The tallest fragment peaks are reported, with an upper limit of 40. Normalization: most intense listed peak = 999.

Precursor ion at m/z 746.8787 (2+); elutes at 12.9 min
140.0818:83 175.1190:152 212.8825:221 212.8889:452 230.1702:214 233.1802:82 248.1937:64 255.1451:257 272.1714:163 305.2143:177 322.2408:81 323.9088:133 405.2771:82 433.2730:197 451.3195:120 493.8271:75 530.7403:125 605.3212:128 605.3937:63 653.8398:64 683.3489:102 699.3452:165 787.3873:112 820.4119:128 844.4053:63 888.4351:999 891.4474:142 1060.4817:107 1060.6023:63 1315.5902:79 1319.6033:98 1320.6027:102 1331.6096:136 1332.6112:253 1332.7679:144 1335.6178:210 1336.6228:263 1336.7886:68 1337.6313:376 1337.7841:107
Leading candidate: [TMTpro]-QGDTGGALGC[Carbamidomethyl]PR - very high, 99%
Modified residues: a TMTpro tag on the N-terminus and carbamidomethylation on C10; Calculated monoisotopic mass: 1491.7425 Da; Mass error: +0.3 ppm; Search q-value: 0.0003; Source protein: Solute carrier family 30, member 10 (Slc30a10, D3ZJB7); Residues: 158-169; Species: Rattus norvegicus; Precursor neutral mass: 1491.743 Da; Order not fixed by the main ion series: G2-D3, L8-C10
Explained peaks:
- 175.12: y1
- 272.17: y2
- 787.39: y8
- 888.44: y9
- 1060.48: y11
- 530.74: y11 2+
- 433.27: b1
- 605.32: b3
- 820.41: b6
- 891.45: b7
- 255.15: y2-NH3
- 405.28: a1
- 305.21: tag ion

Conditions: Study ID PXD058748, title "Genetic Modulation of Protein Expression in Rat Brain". The specimen is from Rattus norvegicus. Proteolysis: trypsin. Precursors were fragmented using HCD; instrument: Orbitrap Fusion.